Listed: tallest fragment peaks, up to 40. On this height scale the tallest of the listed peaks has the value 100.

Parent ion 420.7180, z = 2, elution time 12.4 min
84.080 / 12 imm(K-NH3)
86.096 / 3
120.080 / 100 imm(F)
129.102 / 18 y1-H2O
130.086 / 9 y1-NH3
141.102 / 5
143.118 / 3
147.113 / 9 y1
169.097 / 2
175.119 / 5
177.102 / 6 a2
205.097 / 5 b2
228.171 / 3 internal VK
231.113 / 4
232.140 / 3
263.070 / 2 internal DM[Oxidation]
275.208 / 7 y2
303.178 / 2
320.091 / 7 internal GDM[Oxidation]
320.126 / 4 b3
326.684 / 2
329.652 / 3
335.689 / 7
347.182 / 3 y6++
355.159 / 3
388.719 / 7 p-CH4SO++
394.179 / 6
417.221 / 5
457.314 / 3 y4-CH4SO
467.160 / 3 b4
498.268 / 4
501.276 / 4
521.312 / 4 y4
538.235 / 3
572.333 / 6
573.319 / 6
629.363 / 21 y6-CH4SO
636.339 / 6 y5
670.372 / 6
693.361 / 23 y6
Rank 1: FGDM[Oxidation]VKK, confident, 99%
Modifications: oxidation on M4
Chemical formula: C37H61N9O11S
Theoretical neutral mass: 839.4211 Da
Mass error: +0.4 ppm
Bond coverage: 6 of 6
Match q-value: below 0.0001
Protein: ATP-dependent zinc metalloprotease FTSH 12 (KIW84_044279, A0A9D4XHG0)
Species: Pisum sativum
Precursor neutral mass: 839.421 Da

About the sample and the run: The analysed material came from Lathyrus oleraceus. Sample details: material: chloroplast membrane fraction; extract: sucrose gradient membrane fraction, in-gel tryptic digest. enzyme=trypsin. Spectra from Orbitrap Eclipse.